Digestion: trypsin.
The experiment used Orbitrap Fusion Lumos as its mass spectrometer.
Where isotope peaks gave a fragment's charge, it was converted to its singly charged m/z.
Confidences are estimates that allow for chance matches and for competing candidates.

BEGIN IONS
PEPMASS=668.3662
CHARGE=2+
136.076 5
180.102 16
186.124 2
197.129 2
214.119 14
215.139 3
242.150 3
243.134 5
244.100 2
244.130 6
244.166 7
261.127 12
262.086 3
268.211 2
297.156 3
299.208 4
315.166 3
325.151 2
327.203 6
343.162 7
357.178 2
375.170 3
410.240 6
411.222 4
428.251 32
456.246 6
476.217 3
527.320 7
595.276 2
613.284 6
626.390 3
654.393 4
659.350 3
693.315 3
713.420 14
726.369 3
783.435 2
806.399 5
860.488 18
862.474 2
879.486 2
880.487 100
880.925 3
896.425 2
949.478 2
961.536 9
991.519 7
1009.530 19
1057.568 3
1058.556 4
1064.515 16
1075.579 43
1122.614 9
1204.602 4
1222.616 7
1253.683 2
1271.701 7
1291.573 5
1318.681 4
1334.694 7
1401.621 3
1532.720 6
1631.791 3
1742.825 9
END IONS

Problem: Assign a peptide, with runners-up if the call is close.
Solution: GGVLEPEGTVEIK(+8.01)
Reliability: 99%

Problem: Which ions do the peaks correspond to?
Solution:
mz,ion
186.124,a3
214.119,b3
268.211,y2
299.208,a4
327.203,b4
428.251,a5
456.246,b5
613.284,PEGTVE internal
654.393,y6
783.435,y7
862.474,y8-H2O
880.487,y8
991.519,y9-H2O
1009.530,y9
1122.614,y10

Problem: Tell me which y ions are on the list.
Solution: y2, y6, y7, y8, y9 and y10.